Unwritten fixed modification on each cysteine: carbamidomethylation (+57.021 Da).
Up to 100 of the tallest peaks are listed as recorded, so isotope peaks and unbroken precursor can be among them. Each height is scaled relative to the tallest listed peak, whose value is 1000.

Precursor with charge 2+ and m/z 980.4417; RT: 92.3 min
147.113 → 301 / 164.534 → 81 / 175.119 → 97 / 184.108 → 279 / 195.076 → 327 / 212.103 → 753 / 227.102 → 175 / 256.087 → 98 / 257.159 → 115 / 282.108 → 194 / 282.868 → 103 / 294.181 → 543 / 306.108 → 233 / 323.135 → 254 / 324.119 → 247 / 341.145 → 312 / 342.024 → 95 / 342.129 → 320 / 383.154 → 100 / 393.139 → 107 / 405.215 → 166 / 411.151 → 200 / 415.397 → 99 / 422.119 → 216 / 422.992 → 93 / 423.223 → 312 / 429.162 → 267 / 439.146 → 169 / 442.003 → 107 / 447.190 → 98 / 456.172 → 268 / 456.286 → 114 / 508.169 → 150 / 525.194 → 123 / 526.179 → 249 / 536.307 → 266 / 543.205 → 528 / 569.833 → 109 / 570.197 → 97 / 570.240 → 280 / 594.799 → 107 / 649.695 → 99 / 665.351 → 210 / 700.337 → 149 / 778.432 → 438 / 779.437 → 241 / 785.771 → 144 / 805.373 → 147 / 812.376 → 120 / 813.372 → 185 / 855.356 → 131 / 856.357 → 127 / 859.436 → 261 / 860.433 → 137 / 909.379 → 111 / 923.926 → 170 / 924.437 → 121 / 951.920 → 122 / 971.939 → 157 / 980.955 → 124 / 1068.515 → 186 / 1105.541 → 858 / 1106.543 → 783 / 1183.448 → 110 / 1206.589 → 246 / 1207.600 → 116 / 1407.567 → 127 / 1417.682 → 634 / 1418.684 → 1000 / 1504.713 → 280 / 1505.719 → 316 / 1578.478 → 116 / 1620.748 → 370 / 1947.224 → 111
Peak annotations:
| m/z | ion |
|---|---|
| 147.113 | y1 |
| 294.181 | y2 |
| 423.223 | y3 |
| 536.307 | y4 |
| 665.351 | y5 |
| 778.432 | y6 |
| 1105.541 | y9 |
| 1206.589 | y10 |
| 1417.682 | y12 |
| 1504.713 | y13 |
| 212.103 | b2 |
| 341.145 | b3 |
| 456.172 | b4 |
| 543.205 | b5 |
| 405.215 | y3-H2O |
| 700.337 | y12-H2O++ |
| 195.076 | b2-NH3 |
| 323.135 | b3-H2O |
| 324.119 | b3-NH3 |
| 439.146 | b4-NH3 |
| 525.194 | b5-H2O |
| 526.179 | b5-NH3 |
| 184.108 | a2 |
| 971.939 | precursor-NH3++ |
| 227.102 | int(PE) |
| 342.129 | int(PED) |
| 429.162 | int(PEDS) |
| 570.240 | int(PDDLE) |
| 779.437 | y6 iso1 |
| 1106.543 | y9 iso1 |
| 1207.600 | y10 iso1 |
| 1418.684 | y12 iso1 |
| 1505.719 | y13 iso1 |
Sequence: NPEDSPNTPDDLEIEFK, 99%
Formula: C84H126N20O34
Theoretical neutral mass: 1958.8745 Da
Explained intensity: 67%
Backbone bonds with an ion: 12 of 16
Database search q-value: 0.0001
Species: Sparus aurata

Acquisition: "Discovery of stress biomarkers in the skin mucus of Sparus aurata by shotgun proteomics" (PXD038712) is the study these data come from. The biological source of the sample is Sparus aurata. Experimental condition: material: skin mucus; treatment: hypoxia. Protein cleavage by trypsin. Measured on Q Exactive.